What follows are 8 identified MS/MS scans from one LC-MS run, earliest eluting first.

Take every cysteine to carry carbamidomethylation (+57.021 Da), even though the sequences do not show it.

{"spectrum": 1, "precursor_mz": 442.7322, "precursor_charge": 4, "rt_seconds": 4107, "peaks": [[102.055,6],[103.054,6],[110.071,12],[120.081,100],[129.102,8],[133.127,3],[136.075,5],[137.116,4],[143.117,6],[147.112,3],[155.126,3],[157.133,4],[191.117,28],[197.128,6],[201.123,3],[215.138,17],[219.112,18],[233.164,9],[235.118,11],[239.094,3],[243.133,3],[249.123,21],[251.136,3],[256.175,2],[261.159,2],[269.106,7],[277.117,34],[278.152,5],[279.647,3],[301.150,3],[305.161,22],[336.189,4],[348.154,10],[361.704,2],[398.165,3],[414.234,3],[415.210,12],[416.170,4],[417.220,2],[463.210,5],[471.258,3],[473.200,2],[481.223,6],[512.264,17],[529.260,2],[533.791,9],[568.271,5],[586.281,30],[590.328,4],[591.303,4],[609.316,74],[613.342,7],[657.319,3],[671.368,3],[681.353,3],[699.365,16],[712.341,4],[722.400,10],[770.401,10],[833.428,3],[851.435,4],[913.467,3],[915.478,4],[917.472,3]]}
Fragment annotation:
* 147.11 = y1+ +K
* 278.15 = y2+ +M
* 415.21 = y3+ +H
* 512.26 = y4+ +P
* 609.32 = y5+ +P
* 305.16 = y5++
* 722.40 = y6+ +I
* 361.70 = y6++
* 851.44 = y7+ +E
* 301.15 = b3+ +N[Deamidated]GK
* 529.26 = b5+ +DL
* 586.28 = b6+ +G
* 699.37 = b7+ +L
* 770.40 = b8+ +A
* 917.47 = b9+ +F
* 129.10 = y1-H2O+
* 833.43 = y7-H2O+
* 417.22 = y7-H2O++
* 398.17 = b4-H2O+
* 568.27 = b6-H2O+
* 681.35 = b7-H2O+
* 671.37 = a7+
* 191.12 = int(AF-CO)
* 215.14 = int(EI-CO)
* 219.11 = int(AF)
* 235.12 = int(PH)
* 243.13 = int(EI)
* 249.12 = int(FE-CO)
* 269.11 = int(HM)
* 277.12 = int(FE)
* 348.15 = int(AFE)
* 414.23 = int(GKDL)
* 463.21 = int(PPHM)
* 102.06 = immonium E
* 110.07 = immonium H
* 120.08 = immonium F
Likeliest peptide: N[Deamidated]GKDLGLAFEIPPHMK
Certainty: 99%
Other candidates: none
Formula: C80H126N20O23S
Bond coverage: 12 of 15
Precursor neutral mass: 1766.900 Da

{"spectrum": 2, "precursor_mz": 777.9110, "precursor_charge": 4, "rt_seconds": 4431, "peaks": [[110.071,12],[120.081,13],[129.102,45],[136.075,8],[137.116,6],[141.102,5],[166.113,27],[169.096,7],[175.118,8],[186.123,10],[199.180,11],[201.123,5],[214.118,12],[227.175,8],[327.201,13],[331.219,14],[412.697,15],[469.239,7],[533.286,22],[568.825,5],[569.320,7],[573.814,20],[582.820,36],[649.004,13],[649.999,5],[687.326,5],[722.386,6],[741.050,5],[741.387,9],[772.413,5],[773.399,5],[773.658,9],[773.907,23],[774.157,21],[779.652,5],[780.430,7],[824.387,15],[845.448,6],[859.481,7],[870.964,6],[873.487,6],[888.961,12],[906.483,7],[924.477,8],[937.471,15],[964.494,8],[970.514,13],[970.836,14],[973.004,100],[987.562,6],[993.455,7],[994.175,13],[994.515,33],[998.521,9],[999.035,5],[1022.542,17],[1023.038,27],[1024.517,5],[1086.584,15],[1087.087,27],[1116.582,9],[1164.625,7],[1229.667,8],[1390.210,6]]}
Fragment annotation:
* 175.12 = y1+ +R
* 331.22 = y2+ +R
* 166.11 = y2++
* 845.45 = y14++
* 888.96 = y15++ +S
* 924.48 = y16++ +A
* 973.00 = y17++ +P
* 649.00 = y17+++
* 1022.54 = y18++ +V
* 1086.58 = y19++ +K
* 994.18 = y26+++
* 687.33 = b6+
* 824.39 = b7+ +H
* 412.70 = b7++
* 937.47 = b8+ +I
* 469.24 = b8++
* 533.29 = b9++ +K
* 1164.63 = b10+ +V
* 582.82 = b10++
* 964.49 = y17-NH3++
* 573.81 = b10-H2O++
* 773.66 = precursor-NH3++++
* 141.10 = int(PA-CO)
* 169.10 = int(PA)
* 199.18 = int(IL-CO)
* 227.18 = int(IL)
* 110.07 = immonium H
* 773.91 = precursor-NH3++++ 13C
* 774.16 = precursor-NH3++++ 13C2
* 994.52 = y26+++ 13C
* 1023.04 = y18++ 13C
* 1087.09 = y19++ 13C
Likeliest peptide: KAETEQHIKVPASMTAEELTLEILDRR
Certainty: 90%
Other candidates: none
Formula: C133H226N38O45S
Bond coverage: 11 of 26
Precursor neutral mass: 3107.615 Da

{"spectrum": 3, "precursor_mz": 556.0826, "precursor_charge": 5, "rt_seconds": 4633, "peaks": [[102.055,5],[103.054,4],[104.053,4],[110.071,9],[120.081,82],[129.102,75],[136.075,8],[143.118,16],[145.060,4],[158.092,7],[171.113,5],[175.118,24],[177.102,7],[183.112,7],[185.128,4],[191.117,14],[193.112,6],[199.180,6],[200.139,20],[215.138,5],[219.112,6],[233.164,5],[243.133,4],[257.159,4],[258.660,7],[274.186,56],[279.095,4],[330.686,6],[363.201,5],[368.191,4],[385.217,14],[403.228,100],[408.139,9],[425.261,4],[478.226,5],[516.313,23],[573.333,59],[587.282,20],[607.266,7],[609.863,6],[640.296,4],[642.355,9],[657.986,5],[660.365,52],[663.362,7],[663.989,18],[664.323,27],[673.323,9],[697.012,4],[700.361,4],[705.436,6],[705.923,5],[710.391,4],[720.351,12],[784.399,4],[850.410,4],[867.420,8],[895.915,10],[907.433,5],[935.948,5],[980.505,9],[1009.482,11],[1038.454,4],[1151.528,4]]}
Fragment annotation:
* 175.12 = y1+ +R
* 274.19 = y2+ +V
* 403.23 = y3+ +E
* 516.31 = y4+ +L
* 258.66 = y4++
* 573.33 = y5+ +G
* 660.37 = y6+ +S
* 330.69 = y6++
* 200.14 = b2+ +AK
* 363.20 = b3+ +Y
* 478.23 = b4+ +D
* 607.27 = b5+ +E
* 720.35 = b6+ +I
* 867.42 = b7+ +F
* 980.51 = b8+ +L
* 784.40 = b13++
* 907.43 = b15++ +MD
* 935.95 = b16++ +G
* 1009.48 = b17++ +F
* 673.32 = b17+++
* 158.09 = y1-NH3+
* 257.16 = y2-NH3+
* 385.22 = y3-H2O+
* 193.11 = y3-H2O++
* 642.36 = y6-H2O+
* 183.11 = b2-NH3+
* 143.12 = int(GL-CO)
* 145.06 = int(SG)
* 171.11 = int(GL)
* 215.14 = int(EI-CO)
* 243.13 = int(EI)
* 279.10 = int(YD)
* 408.14 = int(YDE)
* 102.06 = immonium E
* 104.05 = immonium M
* 120.08 = immonium F
* 136.08 = immonium Y
Likeliest peptide: AKYDEIFLKTDKDMDGFVSGLEVR
Certainty: 98%
Other candidates: none
Formula: C124H194N30O40S
Bond coverage: 17 of 23
Precursor neutral mass: 2775.377 Da

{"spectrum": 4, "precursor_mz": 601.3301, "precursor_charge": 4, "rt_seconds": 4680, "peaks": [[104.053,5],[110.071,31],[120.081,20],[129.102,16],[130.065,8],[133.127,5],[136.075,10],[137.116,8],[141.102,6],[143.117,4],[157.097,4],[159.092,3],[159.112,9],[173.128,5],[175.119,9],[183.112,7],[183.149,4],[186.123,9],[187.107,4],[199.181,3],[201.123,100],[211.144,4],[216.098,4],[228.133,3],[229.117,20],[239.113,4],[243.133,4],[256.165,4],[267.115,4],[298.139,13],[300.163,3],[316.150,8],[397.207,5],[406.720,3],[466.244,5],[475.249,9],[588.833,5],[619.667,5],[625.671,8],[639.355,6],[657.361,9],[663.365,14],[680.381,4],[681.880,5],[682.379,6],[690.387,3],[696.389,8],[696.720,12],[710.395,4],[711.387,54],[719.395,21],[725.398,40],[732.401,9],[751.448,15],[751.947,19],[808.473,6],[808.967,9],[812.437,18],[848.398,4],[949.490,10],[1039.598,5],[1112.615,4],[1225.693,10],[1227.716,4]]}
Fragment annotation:
* 175.12 = y1+ +R
* 711.39 = y6+
* 812.44 = y7+ +T
* 406.72 = y7++
* 949.49 = y8+ +H
* 475.25 = y8++
* 680.38 = y12++
* 625.67 = y16+++
* 663.37 = y17+++ +L
* 696.39 = y18+++ +V
* 725.40 = y19+++ +S
* 229.12 = b2+ +DL
* 316.15 = b3+ +S
* 466.24 = y8-H2O++
* 298.14 = b3-H2O+
* 397.21 = b4-H2O+
* 201.12 = a2+
* 159.11 = int(SV-CO)
* 183.15 = int(LP-CO)
* 187.11 = int(SV)
* 211.14 = int(LP)
* 239.11 = int(HT)
* 104.05 = immonium M
* 110.07 = immonium H
* 696.72 = y18+++ 13C
Likeliest peptide: DLSVLMDRLPSLLHTPSSHKR
Certainty: 90%
Other candidates: none
Formula: C104H176N32O31S
Bond coverage: 9 of 20
Precursor neutral mass: 2401.291 Da

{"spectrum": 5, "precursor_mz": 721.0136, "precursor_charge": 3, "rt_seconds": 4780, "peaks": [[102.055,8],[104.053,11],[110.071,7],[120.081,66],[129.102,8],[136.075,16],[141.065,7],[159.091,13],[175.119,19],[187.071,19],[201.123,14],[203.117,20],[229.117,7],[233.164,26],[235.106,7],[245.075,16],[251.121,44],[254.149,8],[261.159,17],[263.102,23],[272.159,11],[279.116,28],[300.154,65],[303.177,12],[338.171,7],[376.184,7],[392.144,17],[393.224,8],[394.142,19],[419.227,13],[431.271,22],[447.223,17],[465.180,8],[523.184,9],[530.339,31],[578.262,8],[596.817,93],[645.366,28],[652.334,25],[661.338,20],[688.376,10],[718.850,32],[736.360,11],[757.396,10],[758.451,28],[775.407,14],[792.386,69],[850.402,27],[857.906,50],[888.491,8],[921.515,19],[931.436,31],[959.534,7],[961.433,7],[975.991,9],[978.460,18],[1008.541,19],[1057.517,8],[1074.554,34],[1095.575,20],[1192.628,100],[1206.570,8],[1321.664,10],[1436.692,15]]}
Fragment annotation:
* 175.12 = y1+ +R
* 303.18 = y2+ +Q
* 431.27 = y3+ +K
* 530.34 = y4+ +V
* 645.37 = y5+ +D
* 758.45 = y6+ +L
* 921.52 = y7+ +Y
* 1008.54 = y8+ +S
* 1095.58 = y9+ +S
* 1192.63 = y10+ +P
* 596.82 = y10++
* 1321.66 = y11+ +E
* 661.34 = y11++
* 1436.69 = y12+ +D
* 718.85 = y12++
* 792.39 = y13++ +F
* 857.91 = y14++ +M
* 931.44 = y15++ +F
* 187.07 = b2+ +AD
* 300.15 = b3+ +I
* 447.22 = b4+ +F
* 578.26 = b5+ +M
* 652.33 = y11-H2O++
* 272.16 = a3+
* 419.23 = a4+
* 201.12 = int(DI-CO)
* 229.12 = int(DI)
* 233.16 = int(IF-CO)
* 235.11 = int(FD-CO)
* 245.08 = int(DE)
* 251.12 = int(FM-CO)
* 261.16 = int(IF)
* 263.10 = int(FD)
* 279.12 = int(FM)
* 376.18 = int(DIF)
* 392.14 = int(FDE)
* 394.14 = int(MFD)
* 523.18 = int(MFDE)
* 102.06 = immonium E
* 104.05 = immonium M
* 120.08 = immonium F
* 136.08 = immonium Y
Likeliest peptide: ADIFMFDEPSSYLDVKQR
Certainty: 99%
Other candidates: none
Formula: C97H145N23O31S
Bond coverage: 16 of 17
Precursor neutral mass: 2160.019 Da

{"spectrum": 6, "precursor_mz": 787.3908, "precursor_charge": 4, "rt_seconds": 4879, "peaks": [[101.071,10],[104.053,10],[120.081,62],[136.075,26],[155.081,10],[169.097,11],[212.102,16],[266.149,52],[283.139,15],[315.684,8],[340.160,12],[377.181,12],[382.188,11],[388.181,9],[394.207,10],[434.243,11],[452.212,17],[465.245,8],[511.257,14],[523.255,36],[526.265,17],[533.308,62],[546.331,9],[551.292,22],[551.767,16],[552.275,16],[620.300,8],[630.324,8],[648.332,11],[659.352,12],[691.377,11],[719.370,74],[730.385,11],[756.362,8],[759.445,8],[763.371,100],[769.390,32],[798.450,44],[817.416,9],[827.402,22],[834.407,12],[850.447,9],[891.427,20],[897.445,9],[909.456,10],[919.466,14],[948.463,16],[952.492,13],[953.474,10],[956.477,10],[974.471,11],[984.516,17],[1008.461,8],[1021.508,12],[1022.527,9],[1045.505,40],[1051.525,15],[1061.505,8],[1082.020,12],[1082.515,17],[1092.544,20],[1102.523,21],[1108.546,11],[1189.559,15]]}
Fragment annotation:
* 551.29 = y5+
* 763.37 = y7+ +PD
* 382.19 = y7++
* 834.41 = y8+ +A
* 891.43 = y9+ +G
* 1045.51 = y11+ +PG
* 523.26 = y11++
* 1102.52 = y12+ +G
* 551.77 = y12++
* 1189.56 = y13+ +S
* 1082.02 = y23++
* 452.21 = b5+
* 620.30 = b7+ +PA
* 719.37 = b8+ +V
* 984.52 = b11+ +PPA
* 691.38 = a8+
* 155.08 = int(GP)
* 169.10 = int(AP)
* 212.10 = int(GPG)
* 266.15 = int(APP)
* 283.14 = int(PGGA)
* 377.18 = int(SAFA)
* 394.21 = int(PPAQ)
* 465.25 = int(PPAQA)
* 533.31 = int(PPAPAV)
* 552.28 = int(PPAQAS)
* 101.07 = immonium Q
* 120.08 = immonium F
* 1082.52 = y23++ 13C
Likeliest peptide: DAPPAPAVPPAPPAQASFGAFSGPGGAPDSAFAR
Certainty: 90%
Other candidates: none
Formula: C143H208N38O43
Bond coverage: 11 of 33
Precursor neutral mass: 3145.534 Da

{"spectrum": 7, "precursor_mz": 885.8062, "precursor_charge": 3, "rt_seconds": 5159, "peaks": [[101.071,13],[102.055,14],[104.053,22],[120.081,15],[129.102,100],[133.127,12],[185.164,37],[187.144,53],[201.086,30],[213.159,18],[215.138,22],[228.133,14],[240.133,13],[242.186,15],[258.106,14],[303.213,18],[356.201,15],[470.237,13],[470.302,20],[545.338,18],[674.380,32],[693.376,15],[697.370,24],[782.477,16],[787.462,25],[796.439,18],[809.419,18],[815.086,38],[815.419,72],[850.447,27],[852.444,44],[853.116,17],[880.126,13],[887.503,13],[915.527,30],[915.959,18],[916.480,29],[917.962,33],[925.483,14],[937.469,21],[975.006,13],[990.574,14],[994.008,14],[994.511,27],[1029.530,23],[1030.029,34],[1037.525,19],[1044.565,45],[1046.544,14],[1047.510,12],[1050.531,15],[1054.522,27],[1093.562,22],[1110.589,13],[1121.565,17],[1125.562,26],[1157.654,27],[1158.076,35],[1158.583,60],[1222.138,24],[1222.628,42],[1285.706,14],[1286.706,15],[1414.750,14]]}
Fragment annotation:
* 303.21 = y2+ +RK
* 545.34 = y4+ +LE
* 674.38 = y5+ +E
* 787.46 = y6+ +L
* 915.53 = y7+ +Q
* 1044.57 = y8+ +E
* 1157.65 = y9+ +L
* 1285.71 = y10+ +Q
* 1414.75 = y11+ +E
* 937.47 = y15++
* 994.01 = y16++ +L
* 1029.53 = y17++ +A
* 1093.56 = y18++ +Q
* 1158.08 = y19++ +E
* 1222.14 = y20++ +K
* 815.09 = y20+++
* 213.16 = b2+ +VL
* 470.30 = b4+ +KE
* 782.48 = b7+ +QAL
* 129.10 = y1-H2O+
* 1047.51 = b18-NH3++
* 185.16 = a2+
* 880.13 = precursor-NH3+++
* 101.07 = immonium Q
* 102.06 = immonium E
* 104.05 = immonium M
* 815.42 = y20+++ 13C
* 994.51 = y16++ 13C
* 1030.03 = y17++ 13C
* 1158.58 = y19++ 13C
* 1286.71 = y10+ 13C
Likeliest peptide: VLKEQALQEAMEQLEQLELERK
Certainty: 99%
Other candidates: none
Formula: C114H195N31O39S
Bond coverage: 15 of 21
Precursor neutral mass: 2654.397 Da

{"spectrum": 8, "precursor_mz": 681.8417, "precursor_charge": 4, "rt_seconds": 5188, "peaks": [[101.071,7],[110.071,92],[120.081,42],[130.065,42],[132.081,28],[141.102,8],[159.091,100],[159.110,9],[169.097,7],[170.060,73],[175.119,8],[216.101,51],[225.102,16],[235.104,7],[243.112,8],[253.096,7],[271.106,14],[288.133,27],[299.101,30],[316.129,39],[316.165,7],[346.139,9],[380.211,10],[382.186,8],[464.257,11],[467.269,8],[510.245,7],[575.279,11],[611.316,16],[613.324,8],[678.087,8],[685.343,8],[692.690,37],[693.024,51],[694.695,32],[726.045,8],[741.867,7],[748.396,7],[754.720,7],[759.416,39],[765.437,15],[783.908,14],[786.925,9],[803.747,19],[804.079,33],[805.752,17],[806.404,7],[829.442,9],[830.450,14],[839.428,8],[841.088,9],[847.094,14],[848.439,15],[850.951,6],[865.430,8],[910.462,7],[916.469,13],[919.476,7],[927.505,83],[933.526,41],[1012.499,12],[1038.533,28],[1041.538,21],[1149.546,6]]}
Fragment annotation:
* 175.12 = y1+ +R
* 759.42 = y6+
* 380.21 = y6++
* 830.45 = y7+ +A
* 927.51 = y8+ +P
* 464.26 = y8++
* 748.40 = y13++
* 783.91 = y14++ +A
* 916.47 = y16++ +HQ
* 611.32 = y16+++
* 1038.53 = y18++ +PF
* 692.69 = y18+++
* 754.72 = y20+++ +SV
* 803.75 = y21+++ +F
* 316.13 = b2+ +WE
* 839.43 = y15-NH3++
* 288.13 = a2+
* 141.10 = int(PA-CO)
* 169.10 = int(PA)
* 382.19 = int(PFH)
* 510.25 = int(PFHQ)
* 101.07 = immonium Q
* 110.07 = immonium H
* 120.08 = immonium F
* 159.09 = immonium W
* 693.02 = y18+++ 13C
* 804.08 = y21+++ 13C
Likeliest peptide: WEFSVPFHQALNGFHPAPLCTIR
Certainty: 90%
Other candidates: none
Formula: C128H182N34O31S
Bond coverage: 10 of 22
Precursor neutral mass: 2723.338 Da

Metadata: The sample under study is from Homo sapiens. Sample details: extract: whole proteome; method: triplex SILAC (light/medium/heavy), basic reversed-phase fractionation, Q Exactive; silac mix: light lenalidomide 1 uM, medium lenalidomide 10 uM, heavy DMSO; fraction: 11. Proteolytic enzyme: trypsin. Fragmentation: HCD.